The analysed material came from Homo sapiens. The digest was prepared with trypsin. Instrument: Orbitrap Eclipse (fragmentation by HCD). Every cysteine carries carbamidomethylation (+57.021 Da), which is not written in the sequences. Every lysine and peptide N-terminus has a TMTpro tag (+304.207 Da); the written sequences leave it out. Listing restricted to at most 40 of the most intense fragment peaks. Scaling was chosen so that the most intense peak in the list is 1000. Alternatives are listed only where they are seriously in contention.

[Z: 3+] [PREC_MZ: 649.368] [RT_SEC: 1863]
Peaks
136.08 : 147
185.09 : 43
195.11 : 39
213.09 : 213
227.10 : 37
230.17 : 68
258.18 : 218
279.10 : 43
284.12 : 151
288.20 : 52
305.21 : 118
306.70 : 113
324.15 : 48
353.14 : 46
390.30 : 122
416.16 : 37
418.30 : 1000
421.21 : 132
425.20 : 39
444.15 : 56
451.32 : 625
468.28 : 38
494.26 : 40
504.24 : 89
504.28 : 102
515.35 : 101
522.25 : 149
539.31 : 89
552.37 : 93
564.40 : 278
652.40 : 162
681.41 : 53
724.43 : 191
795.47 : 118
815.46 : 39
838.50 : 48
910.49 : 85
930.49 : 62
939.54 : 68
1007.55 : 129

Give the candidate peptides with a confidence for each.
1. LPPPETPDACLK [high]

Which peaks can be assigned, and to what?
* 451.32 = y1
* 564.40 = y2
* 724.43 = y3
* 795.47 = y4
* 910.49 = y5
* 1007.55 = y6
* 504.28 = y6(2+)
* 418.30 = b1
* 515.35 = b2
* 838.50 = b5
* 939.54 = b6
* 390.30 = a1
* 185.09 = internal-PD-28
* 195.11 = internal-PP
* 213.09 = internal-PD
* 227.10 = internal-PE
* 284.12 = internal-PDA
* 324.15 = internal-PPE
* 421.21 = internal-PPPE
* 425.20 = internal-PPET
* 444.15 = internal-PDAC
* 522.25 = internal-PPPET
* 305.21 = intact tag
Apparently also in the isolation window: YALYDATYETK [z=3] - b2 539.31, y2 552.37, b3 652.40, y3 681.41, b4 815.46, b5 930.49